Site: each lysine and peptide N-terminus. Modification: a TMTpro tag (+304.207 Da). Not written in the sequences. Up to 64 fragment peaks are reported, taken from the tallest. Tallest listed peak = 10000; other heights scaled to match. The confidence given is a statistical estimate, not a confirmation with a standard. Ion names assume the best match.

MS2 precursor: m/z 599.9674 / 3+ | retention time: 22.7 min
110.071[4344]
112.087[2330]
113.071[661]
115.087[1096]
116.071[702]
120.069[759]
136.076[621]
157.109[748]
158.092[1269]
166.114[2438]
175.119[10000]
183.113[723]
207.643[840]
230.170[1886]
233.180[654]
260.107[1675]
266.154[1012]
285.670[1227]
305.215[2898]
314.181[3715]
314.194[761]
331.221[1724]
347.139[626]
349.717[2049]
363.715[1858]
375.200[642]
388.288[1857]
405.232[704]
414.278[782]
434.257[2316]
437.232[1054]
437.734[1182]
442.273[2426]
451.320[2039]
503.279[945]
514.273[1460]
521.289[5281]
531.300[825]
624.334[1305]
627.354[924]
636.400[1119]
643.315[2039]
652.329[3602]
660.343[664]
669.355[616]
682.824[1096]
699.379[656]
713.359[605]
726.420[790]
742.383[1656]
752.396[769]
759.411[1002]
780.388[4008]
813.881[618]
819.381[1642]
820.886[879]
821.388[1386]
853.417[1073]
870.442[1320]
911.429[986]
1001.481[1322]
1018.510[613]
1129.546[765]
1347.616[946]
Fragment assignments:
m/z 175.119: y1 +R
m/z 331.221: y2 +R
m/z 166.114: y2++
m/z 531.300: y4 +AE
m/z 266.154: y4++
m/z 660.343: y5 +E
m/z 759.411: y6 +V
m/z 1018.510: y8 +MQ
m/z 682.824: y11++ +SMQ
m/z 434.257: b1 +E
m/z 521.289: b2 +S
m/z 652.329: b3 +M
m/z 780.388: b4 +Q
m/z 911.429: b5 +M
m/z 157.109: y1-H2O
m/z 158.092: y1-NH3
m/z 314.194: y2-NH3
m/z 514.273: y4-NH3
m/z 643.315: y5-NH3
m/z 742.383: y6-NH3
m/z 870.442: y7-NH3
m/z 1001.481: y8-NH3
m/z 1129.546: y9-NH3
m/z 1347.616: y11-NH3
m/z 503.279: b2-H2O
m/z 624.334: a3
m/z 752.396: a4
m/z 260.107: internal MQ
m/z 347.139: internal SMQ
m/z 112.087: immonium R-NH3
m/z 305.215: cleaved tag
Assignment: ESMQMQVEAERR (99%)
Calculated monoisotopic mass: 1796.8834 Da
Share of listed intensity explained: 58%
Backbone bonds with an ion: 10 of 11
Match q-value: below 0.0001
Protein match: Stomatin-like protein 2, mitochondrial (STOML2, Q9UJZ1)
Position in protein: 188-199
Species: Homo sapiens
Precursor neutral mass: 1796.880 Da

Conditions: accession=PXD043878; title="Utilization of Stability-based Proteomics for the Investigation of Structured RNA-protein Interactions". Species sampled: Homo sapiens. The sample: strain: LNCaP; material: nuclear lysate. The protease here was trypsin. MS instrument: Orbitrap Exploris 480 | fragmentation: HCD.